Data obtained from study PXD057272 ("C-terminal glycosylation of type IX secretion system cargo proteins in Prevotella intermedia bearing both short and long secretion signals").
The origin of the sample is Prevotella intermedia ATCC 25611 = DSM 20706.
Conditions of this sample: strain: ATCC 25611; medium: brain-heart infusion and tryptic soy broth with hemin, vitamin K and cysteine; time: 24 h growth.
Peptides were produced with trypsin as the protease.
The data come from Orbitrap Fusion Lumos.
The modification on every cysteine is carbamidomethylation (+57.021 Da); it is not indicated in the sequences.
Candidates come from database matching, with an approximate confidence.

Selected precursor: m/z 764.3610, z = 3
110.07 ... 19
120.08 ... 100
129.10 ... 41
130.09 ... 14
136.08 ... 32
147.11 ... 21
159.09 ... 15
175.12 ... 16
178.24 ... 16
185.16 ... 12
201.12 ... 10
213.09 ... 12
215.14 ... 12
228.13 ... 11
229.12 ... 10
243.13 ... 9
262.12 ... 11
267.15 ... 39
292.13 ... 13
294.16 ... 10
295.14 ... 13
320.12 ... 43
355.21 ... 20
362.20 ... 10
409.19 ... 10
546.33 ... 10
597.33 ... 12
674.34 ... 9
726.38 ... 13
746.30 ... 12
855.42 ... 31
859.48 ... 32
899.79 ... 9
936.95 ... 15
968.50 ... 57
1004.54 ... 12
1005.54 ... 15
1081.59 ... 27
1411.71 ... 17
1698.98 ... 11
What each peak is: {"y1": 147.11, "y3": 355.21, "y5": 597.33, "y6": 726.38, "y7": 855.42, "y8": 968.50, "y9": 1081.59, "y12": 1411.71, "y17^2": 936.95, "b3": 320.12, "y1-H2O": 129.10, "y1-NH3": 130.09, "y2-NH3": 201.12, "a3": 292.13, "int(LE-CO)": 215.14, "int(LE)": 243.13, "Imm-H": 110.07, "Imm-F": 120.08}
Top hit: DGFVM[+15.9949]GEGAGCLILEELEHAK (firm, 99%)
Modifications: oxidation on M5 | Precursor error: +0.1 ppm | Protein match: 3-oxoacyl-[acyl-carrier-protein] synthase 2 (fabF, A0A2D3LI89) | Organism: Prevotella intermedia | Observed mass: 2290.061 Da